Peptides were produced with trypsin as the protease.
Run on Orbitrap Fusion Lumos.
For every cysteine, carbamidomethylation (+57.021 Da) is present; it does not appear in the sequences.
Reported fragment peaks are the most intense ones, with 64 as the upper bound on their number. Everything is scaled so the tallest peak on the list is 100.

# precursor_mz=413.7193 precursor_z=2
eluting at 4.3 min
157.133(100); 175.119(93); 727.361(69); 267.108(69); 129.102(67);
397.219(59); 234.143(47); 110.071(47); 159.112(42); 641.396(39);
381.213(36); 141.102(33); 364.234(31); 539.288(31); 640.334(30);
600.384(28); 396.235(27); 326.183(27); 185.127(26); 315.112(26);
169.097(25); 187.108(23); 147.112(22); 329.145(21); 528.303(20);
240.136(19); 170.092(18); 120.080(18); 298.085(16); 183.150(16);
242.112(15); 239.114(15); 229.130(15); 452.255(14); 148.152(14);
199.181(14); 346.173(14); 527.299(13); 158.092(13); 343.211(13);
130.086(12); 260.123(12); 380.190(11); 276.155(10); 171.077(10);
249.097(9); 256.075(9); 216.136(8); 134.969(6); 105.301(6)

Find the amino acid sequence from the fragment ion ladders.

The neutral mass is 825.424 Da for the 2+ precursor at m/z 413.7193.

The y series goes from the C-terminus, and its starting value is water plus a proton (19.018):
y1 147.112: +128.094 = K
y2 234.143: +87.031 = S
y3 381.213: +147.070 = F
y4 452.255: +71.042 = A
y5 539.288: +87.033 = S
y6 640.334: +101.046 = T
y7 727.361: +87.027 = S
What is left from the last y ion to MH+: 99.07 = V

The sequence assigned to this spectrum is VSTSAFSK, and its computed mass is 825.423 Da.

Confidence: 99%
Fragment annotation: 120.080: imm. F, 129.102: y1-H2O, 130.086: y1-NH3, 147.112: y1, 159.112: a2, 169.097: b2-H2O, 187.108: b2, 216.136: y2-H2O, 234.143: y2, 242.112: int(TSA-H2O), 260.123: int(TSA), 381.213: y3, 452.255: y4, 539.288: y5, 640.334: y6, 727.361: y7